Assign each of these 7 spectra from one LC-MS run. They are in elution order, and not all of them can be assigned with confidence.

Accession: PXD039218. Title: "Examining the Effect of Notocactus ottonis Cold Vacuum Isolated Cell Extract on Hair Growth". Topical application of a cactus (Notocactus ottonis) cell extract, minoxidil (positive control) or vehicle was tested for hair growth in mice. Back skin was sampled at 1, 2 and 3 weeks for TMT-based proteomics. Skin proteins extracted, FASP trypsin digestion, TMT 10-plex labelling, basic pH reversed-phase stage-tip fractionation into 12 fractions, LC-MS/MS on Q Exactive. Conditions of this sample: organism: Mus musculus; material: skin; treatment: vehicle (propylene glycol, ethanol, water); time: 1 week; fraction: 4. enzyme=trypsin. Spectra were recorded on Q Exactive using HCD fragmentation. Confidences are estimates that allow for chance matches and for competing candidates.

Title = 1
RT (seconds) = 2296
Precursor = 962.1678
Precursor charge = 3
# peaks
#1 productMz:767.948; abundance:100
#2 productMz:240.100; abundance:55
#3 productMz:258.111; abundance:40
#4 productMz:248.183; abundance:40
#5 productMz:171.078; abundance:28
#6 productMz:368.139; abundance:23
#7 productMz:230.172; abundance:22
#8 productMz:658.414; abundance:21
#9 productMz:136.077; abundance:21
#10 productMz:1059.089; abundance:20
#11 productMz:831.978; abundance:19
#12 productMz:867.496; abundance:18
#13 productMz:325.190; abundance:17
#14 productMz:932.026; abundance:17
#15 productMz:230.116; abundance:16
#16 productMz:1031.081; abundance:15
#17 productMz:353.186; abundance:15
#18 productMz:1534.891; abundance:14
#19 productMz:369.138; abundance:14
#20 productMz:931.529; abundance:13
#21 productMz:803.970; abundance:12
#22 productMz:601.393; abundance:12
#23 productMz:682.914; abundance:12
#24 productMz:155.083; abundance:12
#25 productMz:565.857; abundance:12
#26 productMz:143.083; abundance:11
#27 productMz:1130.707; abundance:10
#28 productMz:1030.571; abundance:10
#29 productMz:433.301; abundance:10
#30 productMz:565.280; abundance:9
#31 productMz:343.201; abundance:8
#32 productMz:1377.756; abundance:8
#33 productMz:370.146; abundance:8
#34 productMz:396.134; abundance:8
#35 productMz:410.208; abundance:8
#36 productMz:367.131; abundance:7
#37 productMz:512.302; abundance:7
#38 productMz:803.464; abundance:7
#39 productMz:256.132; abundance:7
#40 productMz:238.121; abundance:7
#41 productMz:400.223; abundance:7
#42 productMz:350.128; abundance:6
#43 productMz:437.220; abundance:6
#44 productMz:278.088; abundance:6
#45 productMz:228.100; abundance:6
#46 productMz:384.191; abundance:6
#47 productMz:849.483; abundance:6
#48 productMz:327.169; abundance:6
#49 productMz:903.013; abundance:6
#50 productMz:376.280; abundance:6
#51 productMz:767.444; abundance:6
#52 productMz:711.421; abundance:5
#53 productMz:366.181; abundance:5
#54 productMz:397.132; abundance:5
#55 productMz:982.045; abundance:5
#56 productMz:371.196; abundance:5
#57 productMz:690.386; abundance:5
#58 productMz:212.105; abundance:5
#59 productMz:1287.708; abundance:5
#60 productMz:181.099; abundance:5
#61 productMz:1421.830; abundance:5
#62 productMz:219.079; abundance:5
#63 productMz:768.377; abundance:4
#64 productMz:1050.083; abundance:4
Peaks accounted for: nothing assigned
Interpretation: unidentified

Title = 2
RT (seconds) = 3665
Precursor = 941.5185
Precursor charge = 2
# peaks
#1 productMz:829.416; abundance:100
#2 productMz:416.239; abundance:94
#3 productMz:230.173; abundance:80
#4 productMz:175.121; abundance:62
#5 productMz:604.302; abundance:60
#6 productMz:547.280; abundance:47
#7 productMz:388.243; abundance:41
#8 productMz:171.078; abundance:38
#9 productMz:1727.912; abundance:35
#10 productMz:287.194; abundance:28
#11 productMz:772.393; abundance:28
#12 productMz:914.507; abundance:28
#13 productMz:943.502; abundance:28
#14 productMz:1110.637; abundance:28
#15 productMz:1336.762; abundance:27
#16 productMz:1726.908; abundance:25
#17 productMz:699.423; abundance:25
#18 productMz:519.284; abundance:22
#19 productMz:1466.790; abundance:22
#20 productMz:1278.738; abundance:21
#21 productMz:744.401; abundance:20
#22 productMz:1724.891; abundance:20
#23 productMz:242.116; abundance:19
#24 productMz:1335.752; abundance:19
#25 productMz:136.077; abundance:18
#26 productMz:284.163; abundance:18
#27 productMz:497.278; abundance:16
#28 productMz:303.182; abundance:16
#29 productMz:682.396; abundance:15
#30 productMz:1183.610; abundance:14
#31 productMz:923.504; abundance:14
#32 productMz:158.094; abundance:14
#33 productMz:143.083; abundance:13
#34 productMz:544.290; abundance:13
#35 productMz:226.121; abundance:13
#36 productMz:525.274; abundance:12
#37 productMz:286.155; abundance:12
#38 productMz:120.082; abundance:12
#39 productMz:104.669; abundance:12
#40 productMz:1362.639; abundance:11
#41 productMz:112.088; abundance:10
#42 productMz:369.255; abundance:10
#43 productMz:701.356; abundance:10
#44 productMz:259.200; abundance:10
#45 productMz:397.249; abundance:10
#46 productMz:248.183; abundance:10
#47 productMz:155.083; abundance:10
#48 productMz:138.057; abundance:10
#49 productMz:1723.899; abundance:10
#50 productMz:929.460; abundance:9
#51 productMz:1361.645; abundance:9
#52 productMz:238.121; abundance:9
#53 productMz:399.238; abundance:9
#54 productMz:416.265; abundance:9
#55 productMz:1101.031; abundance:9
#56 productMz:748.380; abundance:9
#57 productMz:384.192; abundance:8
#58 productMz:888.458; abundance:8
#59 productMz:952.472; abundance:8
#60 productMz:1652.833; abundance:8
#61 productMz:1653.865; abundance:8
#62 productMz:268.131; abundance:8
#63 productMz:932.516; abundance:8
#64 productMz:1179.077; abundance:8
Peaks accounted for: 175.12 = y(1) +R, 303.18 = y(3) +GA, 416.27 = y(4) +I, 699.42 = y(7) +P[+15.9949]GL, 1110.64 = y(12), 1278.74 = y(14) +PA, 1335.75 = y(15) +G, 1466.79 = y(16) +M, 287.19 = b(1) +[+229.1629]-G, 416.24 = b(2) +E, 547.28 = b(3) +M, 604.30 = b(4) +G, 701.36 = b(5) +P, 772.39 = b(6) +A, 829.42 = b(7) +G, 1183.61 = b(11), 158.09 = y(1)-NH3, 286.16 = y(3)-NH3, 399.24 = y(4)-NH3, 682.40 = y(7)-NH3, 923.50 = y(10)-NH3, 259.20 = a(1), 388.24 = a(2), 519.28 = a(3), 744.40 = a(6), 932.52 = p-H2O^2, 143.08 = P[+15.9949]G-CO internal, 155.08 = GP internal, 171.08 = P[+15.9949]G internal, 226.12 = GPA internal, 242.12 = P[+15.9949]GA internal, 284.16 = GIP[+15.9949] internal, 397.25 = P[+15.9949]GLI internal, 525.27 = P[+15.9949]GAP[+15.9949]GL internal, 112.09 = imm R-NH3, 230.17 = intact tag, 1336.76 = y(15) M+1
Interpretation: [+229.1629]-GEMGPAGIP[+15.9949]GAP[+15.9949]GLIGAR (more likely than not, 70%)

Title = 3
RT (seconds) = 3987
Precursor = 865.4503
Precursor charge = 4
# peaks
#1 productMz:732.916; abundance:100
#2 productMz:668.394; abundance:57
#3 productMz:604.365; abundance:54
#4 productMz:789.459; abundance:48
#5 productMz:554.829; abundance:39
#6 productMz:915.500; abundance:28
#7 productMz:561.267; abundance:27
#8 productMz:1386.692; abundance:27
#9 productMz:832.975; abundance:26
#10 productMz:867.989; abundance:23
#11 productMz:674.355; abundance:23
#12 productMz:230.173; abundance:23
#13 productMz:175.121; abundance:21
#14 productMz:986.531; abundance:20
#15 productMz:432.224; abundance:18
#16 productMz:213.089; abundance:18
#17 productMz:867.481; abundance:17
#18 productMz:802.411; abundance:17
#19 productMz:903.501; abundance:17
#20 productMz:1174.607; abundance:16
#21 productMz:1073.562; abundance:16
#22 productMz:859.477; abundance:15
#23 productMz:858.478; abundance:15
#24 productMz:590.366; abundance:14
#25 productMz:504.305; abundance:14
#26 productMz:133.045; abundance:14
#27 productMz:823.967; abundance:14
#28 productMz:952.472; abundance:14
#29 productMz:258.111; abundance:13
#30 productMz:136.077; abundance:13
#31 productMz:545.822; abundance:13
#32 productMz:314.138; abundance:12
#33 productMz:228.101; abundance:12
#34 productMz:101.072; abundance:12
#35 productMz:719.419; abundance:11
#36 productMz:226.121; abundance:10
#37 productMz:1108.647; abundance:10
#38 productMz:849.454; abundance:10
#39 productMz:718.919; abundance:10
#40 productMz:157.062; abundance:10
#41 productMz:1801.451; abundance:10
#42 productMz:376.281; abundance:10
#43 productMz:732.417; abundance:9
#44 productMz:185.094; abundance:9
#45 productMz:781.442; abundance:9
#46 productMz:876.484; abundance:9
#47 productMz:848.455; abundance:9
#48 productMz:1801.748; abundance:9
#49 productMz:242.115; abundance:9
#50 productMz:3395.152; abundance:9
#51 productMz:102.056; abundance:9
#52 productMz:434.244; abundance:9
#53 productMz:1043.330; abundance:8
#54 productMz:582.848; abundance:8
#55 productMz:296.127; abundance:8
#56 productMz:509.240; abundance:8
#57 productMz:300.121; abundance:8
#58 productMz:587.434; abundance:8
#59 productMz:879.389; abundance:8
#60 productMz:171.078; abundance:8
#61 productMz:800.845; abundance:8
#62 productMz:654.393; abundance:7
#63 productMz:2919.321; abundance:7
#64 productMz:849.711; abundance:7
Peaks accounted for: 175.12 = y(1) +R, 432.22 = y(3) +QE, 561.27 = y(4) +E, 674.36 = y(5) +L, 802.41 = y(6) +Q, 915.50 = y(7) +L, 986.53 = y(8) +A, 1073.56 = y(9) +S, 1174.61 = y(10) +T, 1386.69 = y(12) +PD, 587.43 = b(1) +[+229.1629]-K[+229.1629], 504.31 = b(4)^2 +YEQ, 1108.65 = b(5) +T, 554.83 = b(5)^2, 604.37 = b(6)^2 +V, 668.39 = b(7)^2 +Q, 732.92 = b(8)^2 +E, 789.46 = b(9)^2 +L, 832.98 = b(10)^2 +S, 876.48 = b(11)^2 +S, 545.82 = b(5)-H2O^2, 823.97 = b(10)-H2O^2, 867.48 = b(11)-H2O^2, 903.50 = b(12)-NH3^2, 185.09 = SP internal, 213.09 = PD internal, 258.11 = EQ internal, 296.13 = PDT-H2O internal, 300.12 = SPD internal, 314.14 = PDT internal, 101.07 = imm Q, 102.06 = imm E, 133.05 = imm C(cam), 136.08 = imm Y, 230.17 = intact tag, 867.99 = b(11)-H2O^2 M+1
Interpretation: [+229.1629]-K[+229.1629]YEQTVQELSSAC[+57.0215]SPDTSALQLEQER with an M+3 precursor (almost certain, 99%)

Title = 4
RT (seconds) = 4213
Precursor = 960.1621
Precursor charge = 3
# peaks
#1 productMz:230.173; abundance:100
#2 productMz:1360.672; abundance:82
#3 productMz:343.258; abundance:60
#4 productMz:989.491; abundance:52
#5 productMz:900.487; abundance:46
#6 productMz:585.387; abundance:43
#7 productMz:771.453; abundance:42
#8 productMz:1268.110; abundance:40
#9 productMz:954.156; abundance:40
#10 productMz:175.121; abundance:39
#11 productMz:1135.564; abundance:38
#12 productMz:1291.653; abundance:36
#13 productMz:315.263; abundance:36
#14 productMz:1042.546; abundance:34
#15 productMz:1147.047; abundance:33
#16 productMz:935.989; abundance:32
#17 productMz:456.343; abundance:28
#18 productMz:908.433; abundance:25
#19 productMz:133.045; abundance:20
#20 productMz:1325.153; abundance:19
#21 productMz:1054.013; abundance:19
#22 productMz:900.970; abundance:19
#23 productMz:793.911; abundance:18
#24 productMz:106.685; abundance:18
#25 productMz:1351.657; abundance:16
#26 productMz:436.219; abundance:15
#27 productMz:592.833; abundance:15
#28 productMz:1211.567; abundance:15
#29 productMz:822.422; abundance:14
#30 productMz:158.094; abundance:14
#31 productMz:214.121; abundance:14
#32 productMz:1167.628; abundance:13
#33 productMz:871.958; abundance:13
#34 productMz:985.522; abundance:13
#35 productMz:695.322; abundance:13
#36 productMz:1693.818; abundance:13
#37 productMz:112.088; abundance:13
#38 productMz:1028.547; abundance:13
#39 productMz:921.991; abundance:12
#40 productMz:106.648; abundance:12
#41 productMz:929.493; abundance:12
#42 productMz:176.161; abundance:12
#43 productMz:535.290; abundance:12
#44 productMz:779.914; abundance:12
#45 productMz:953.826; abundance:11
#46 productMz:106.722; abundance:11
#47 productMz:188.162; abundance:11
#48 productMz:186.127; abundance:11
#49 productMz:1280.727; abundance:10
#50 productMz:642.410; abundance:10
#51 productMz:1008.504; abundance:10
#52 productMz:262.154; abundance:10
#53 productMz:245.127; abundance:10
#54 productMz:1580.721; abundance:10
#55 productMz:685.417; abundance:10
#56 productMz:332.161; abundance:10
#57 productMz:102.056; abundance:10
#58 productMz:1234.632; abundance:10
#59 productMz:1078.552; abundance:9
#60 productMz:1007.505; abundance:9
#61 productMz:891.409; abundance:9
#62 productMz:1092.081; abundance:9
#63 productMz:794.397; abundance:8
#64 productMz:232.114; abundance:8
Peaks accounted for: 175.12 = y(1) +R, 262.15 = y(2) +S, 436.22 = y(4) +SS, 535.29 = y(5) +V, 695.32 = y(6) +C[+57.0215], 794.40 = y(7) +V, 908.43 = y(8) +N, 1007.51 = y(9) +V, 1135.56 = y(11) +GA, 1234.63 = y(12) +V, 1291.65 = y(13) +G, 1580.72 = y(15) +C[+57.0215]E, 1693.82 = y(16) +L, 989.49 = y(18)^2 +QR, 1054.01 = y(19)^2 +E, 1147.05 = y(21)^2 +GE, 1211.57 = y(22)^2 +E, 1268.11 = y(23)^2 +L, 343.26 = b(1) +[+229.1629]-L, 456.34 = b(2) +L, 585.39 = b(3) +E, 642.41 = b(4) +G, 771.45 = b(5) +E, 1028.55 = b(7) +EQ, 592.83 = b(8)^2 +R, 793.91 = b(11)^2 +LC[+57.0215]E, 822.42 = b(12)^2 +G, 871.96 = b(13)^2 +V, 935.99 = b(15)^2 +GA, 985.52 = b(16)^2 +V, 1042.55 = b(17)^2 +N, 1092.08 = b(18)^2 +V, 158.09 = y(1)-NH3, 245.13 = y(2)-NH3, 332.16 = y(3)-NH3, 891.41 = y(8)-NH3, 1167.63 = b(8)-NH3, 1280.73 = b(9)-NH3, 315.26 = a(1), 953.83 = p-H2O^3, 954.16 = p-NH3^3, 186.13 = VN-CO internal, 214.12 = VN internal, 102.06 = imm E, 112.09 = imm R-NH3, 133.05 = imm C(cam), 230.17 = intact tag, 1008.50 = y(9) M+1
Interpretation: [+229.1629]-LLEGEEQRLC[+57.0215]EGVGAVNVC[+57.0215]VSSSR with an M+1 precursor (almost certain, 99%)

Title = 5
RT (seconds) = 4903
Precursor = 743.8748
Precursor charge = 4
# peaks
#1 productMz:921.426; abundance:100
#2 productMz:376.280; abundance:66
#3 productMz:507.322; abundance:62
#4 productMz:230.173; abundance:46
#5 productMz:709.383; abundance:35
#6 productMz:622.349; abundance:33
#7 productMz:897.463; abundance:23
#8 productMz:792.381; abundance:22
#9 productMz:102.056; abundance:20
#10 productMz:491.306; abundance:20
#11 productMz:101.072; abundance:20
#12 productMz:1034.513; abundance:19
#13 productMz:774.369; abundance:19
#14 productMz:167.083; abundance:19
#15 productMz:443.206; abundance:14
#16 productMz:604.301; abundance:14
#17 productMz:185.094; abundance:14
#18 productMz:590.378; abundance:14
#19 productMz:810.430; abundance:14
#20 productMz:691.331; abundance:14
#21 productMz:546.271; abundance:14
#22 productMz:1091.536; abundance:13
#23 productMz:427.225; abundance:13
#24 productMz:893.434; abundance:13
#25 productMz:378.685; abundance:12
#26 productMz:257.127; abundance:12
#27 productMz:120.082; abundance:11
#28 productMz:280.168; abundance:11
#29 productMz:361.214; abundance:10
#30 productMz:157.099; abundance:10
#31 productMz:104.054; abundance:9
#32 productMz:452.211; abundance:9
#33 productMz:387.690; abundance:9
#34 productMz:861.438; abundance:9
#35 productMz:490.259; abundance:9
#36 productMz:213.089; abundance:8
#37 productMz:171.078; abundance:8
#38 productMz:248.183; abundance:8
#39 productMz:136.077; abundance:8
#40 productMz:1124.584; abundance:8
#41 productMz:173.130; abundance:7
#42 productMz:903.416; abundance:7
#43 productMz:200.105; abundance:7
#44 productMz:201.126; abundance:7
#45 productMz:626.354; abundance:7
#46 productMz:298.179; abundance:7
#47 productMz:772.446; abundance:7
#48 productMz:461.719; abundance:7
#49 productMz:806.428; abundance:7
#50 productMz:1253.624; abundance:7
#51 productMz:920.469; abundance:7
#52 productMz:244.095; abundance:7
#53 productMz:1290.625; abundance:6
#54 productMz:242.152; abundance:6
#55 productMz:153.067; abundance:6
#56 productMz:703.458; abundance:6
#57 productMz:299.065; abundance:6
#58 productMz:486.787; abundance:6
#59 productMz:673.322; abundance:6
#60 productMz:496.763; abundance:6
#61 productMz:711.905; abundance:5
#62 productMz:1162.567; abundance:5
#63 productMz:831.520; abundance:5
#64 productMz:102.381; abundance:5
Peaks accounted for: 376.28 = y(1) +K[+229.1629], 507.32 = y(2) +M, 622.35 = y(3) +D, 709.38 = y(4) +S, 810.43 = y(5) +T, 897.46 = y(6) +S, 1124.58 = y(9) +GGL, 1253.62 = y(10) +E, 361.21 = b(1) +[+229.1629]-M, 490.26 = b(2) +E, 604.30 = b(4) +GG, 691.33 = b(5) +S, 792.38 = b(6) +T, 921.43 = b(7) +E, 1034.51 = b(8) +I, 1091.54 = b(9) +G, 1162.57 = b(10) +A, 1290.63 = b(11) +Q, 673.32 = b(5)-H2O, 774.37 = b(6)-H2O, 903.42 = b(7)-H2O, 893.43 = a(7), 157.10 = PS-CO internal, 167.08 = PS-H2O internal, 173.13 = SL-CO internal, 185.09 = PS internal, 200.11 = AQ internal, 201.13 = SL internal, 242.15 = IGA internal, 244.10 = EGG internal, 257.13 = GAQ internal, 280.17 = PSL-H2O internal, 298.18 = PSL internal, 427.23 = PSLE internal, 101.07 = imm Q, 102.06 = imm E, 104.05 = imm M, 230.17 = intact tag
Interpretation: [+229.1629]-MEGGSTEIGAQMPSLEGGLSTSDMK[+229.1629] with an M+1 precursor (almost certain, 99%)

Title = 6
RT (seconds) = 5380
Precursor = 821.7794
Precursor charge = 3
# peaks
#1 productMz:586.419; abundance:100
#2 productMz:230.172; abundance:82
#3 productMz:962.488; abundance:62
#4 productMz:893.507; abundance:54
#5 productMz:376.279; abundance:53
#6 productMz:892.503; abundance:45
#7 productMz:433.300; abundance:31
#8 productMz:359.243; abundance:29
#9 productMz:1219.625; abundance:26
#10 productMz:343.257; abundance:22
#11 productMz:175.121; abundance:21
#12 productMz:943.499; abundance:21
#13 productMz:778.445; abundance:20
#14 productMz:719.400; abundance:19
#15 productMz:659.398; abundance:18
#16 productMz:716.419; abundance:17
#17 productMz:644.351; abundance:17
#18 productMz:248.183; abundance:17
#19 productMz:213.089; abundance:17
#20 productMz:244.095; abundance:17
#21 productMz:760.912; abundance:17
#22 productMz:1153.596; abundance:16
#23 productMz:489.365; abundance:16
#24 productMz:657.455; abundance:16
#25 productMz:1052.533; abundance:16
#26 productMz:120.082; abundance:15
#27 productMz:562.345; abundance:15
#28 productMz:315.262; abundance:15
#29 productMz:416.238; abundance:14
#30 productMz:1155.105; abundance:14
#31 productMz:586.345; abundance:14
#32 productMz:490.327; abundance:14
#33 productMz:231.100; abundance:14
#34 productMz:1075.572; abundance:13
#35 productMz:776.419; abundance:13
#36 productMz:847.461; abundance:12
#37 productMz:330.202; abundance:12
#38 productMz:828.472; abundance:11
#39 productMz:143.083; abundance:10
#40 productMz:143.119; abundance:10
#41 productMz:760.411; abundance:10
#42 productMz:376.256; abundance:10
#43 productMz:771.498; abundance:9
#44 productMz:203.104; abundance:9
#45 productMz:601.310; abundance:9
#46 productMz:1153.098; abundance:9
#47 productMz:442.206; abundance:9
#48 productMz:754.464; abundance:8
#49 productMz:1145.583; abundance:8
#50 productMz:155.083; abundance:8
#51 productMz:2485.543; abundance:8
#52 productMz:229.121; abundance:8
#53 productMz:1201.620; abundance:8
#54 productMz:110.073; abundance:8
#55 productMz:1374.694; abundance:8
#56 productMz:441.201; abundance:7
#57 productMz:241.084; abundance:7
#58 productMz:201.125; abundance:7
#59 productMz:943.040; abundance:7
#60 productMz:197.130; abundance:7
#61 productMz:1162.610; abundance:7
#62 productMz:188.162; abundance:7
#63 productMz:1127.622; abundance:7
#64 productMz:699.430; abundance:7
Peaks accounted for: 175.12 = y(1) +R, 359.24 = y(3) +LA, 760.41 = y(11)^2, 343.26 = b(1) +[+229.1629]-L, 586.35 = b(3) +NE, 699.43 = b(4) +I, 828.47 = b(5) +E, 943.50 = b(6) +D, 1127.62 = b(8) +AL, 1052.53 = b(14)^2, 315.26 = a(1), 230.17 = intact tag, 760.91 = y(11)^2 M+1
Interpretation: [+229.1629]-LNEIEDALSQC[+57.0215]K[+229.1629]EDLAR with an M+1 precursor (almost certain, 99%)

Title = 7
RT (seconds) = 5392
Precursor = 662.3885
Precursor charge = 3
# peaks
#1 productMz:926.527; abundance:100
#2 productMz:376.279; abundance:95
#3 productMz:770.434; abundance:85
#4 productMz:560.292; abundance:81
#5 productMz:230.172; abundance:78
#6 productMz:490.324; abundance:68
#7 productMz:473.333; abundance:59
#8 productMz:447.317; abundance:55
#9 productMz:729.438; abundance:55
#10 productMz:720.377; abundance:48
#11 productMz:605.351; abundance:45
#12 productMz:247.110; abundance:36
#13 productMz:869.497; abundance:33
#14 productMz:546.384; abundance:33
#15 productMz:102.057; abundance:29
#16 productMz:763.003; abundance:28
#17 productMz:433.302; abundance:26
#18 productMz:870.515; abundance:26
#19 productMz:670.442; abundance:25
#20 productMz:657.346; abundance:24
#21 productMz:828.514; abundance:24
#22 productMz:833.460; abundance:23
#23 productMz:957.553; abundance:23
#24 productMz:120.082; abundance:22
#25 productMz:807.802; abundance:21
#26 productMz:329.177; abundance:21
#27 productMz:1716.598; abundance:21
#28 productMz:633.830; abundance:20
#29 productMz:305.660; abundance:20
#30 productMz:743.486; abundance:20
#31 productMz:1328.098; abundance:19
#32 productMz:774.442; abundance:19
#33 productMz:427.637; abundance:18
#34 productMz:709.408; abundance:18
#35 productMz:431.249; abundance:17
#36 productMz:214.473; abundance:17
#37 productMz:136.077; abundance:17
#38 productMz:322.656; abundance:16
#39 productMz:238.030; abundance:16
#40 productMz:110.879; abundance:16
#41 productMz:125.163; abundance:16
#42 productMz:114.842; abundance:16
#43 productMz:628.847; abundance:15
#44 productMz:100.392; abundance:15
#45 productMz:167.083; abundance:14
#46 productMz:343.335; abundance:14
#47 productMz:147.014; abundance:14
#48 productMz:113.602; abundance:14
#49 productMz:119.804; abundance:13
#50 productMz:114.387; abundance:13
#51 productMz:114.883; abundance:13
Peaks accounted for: 376.28 = y(1) +K[+229.1629], 433.30 = y(2) +G, 490.32 = y(3) +G, 605.35 = y(4) +N[+0.9840], 720.38 = y(5) +D, 833.46 = y(6) +L, 431.25 = b(2) +[+229.1629]-NS, 560.29 = b(3) +E, 657.35 = b(4) +P, 770.43 = b(5) +L, 869.50 = b(6) +V, 926.53 = b(7) +G, 102.06 = imm E, 230.17 = intact tag
Interpretation: [+229.1629]-NSEPLVGIILDN[+0.9840]GGK[+229.1629] (almost certain, 99%)